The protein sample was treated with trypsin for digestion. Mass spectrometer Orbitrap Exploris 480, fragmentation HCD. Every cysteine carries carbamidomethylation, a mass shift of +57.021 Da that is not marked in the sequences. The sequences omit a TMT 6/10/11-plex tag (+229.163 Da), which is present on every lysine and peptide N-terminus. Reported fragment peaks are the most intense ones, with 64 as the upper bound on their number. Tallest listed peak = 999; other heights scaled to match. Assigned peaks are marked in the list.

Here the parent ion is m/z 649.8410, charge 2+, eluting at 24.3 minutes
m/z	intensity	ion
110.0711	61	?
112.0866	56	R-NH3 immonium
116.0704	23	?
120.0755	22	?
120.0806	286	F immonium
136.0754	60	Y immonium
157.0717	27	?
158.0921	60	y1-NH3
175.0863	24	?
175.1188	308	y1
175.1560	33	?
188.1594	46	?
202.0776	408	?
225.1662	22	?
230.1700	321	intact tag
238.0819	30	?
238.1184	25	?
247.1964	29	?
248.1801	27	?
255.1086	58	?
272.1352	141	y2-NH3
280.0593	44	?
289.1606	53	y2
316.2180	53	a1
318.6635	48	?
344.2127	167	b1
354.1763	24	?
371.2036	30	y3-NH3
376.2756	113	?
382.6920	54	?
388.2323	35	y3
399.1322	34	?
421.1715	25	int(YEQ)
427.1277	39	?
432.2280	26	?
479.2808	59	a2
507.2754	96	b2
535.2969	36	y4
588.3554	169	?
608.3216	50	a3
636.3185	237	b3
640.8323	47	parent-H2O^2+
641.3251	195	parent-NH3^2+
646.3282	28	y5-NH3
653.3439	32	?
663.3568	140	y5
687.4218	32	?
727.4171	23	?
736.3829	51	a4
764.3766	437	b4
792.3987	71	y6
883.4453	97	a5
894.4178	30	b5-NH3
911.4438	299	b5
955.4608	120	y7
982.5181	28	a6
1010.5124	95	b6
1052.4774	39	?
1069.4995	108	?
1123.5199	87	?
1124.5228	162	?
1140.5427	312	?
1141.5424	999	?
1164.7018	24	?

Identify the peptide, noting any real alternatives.
1) NYEQFVNR [near certain]

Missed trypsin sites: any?
None.

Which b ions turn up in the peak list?
b1, b2, b3, b4, b5 and b6.